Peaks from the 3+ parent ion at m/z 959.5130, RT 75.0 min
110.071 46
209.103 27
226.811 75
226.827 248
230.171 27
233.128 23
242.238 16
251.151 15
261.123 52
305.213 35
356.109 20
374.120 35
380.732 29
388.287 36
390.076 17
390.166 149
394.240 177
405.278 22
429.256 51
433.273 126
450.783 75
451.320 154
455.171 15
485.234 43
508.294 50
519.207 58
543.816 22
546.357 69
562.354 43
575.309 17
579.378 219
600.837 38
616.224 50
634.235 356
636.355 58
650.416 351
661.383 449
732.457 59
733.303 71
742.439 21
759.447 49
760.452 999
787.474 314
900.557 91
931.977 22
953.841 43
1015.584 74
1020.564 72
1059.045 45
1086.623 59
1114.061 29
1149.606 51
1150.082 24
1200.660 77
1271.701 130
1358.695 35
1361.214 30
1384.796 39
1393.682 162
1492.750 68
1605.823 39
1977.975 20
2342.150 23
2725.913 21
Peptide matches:
- [TMTpro]-QLDVPYEEDVIANADIHAQK[TMTpro] 99%
Molecular formula: C115[13C]14H204N28[15N]4O41
Calculated monoisotopic mass: 2875.5213 Da
Mass error: -1.4 ppm
Intensity explained: 85%
Source protein: cytochrome-c oxidase (fixN, Q6MK05)
Residues: 647-666
Species: Bdellovibrio bacteriovorus
Residues whose order the peaks leave open: P5-Y6, E8-D9
Annotation: 110.071 is imm H | 209.103 is internal HA | 233.128 is internal PY-CO | 251.151 is internal IH | 261.123 is internal PY | 305.213 is whole tag | 356.109 is internal EED-H2O | 374.120 is internal EED | 390.166 is internal PYE | 394.240 is y(4)(2+) | 405.278 is a(1) | 433.273 is b(1) | 450.783 is y(5)(2+) | 451.320 is y(1) | 508.294 is y(6)(2+) | 519.207 is internal PYEE | 543.816 is y(7)(2+) | 546.357 is b(2) | 562.354 is y(2)-NH3 | 579.378 is y(2) | 600.837 is y(8)(2+) | 634.235 is internal PYEED | 636.355 is y(9)(2+) | 650.416 is y(3) | 661.383 is b(3) | 732.457 is a(4) | 733.303 is internal PYEEDV | 760.452 is b(4) | 787.474 is y(4) | 900.557 is y(5) | 953.841 is parent-NH3(3+) | 1015.584 is y(6) | 1020.564 is b(6) | 1059.045 is y(16)(2+) | 1086.623 is y(7) | 1114.061 is b(17)(2+) | 1149.606 is b(7) | 1200.660 is y(8) | 1271.701 is y(9) | 1384.796 is y(10) | 1393.682 is b(9) | 1492.750 is b(10) | 1605.823 is b(11)

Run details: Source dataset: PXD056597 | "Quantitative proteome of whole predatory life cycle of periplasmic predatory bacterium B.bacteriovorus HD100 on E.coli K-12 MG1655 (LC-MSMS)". organism=Bdellovibrio bacteriovorus HD100. The sample: strain: HD100 and K-12 MG1655; material: cell pellet; genotype: wild type; medium: Ca/HEPES buffer. Digested with trypsin. Instrument for these spectra: Orbitrap Fusion Lumos.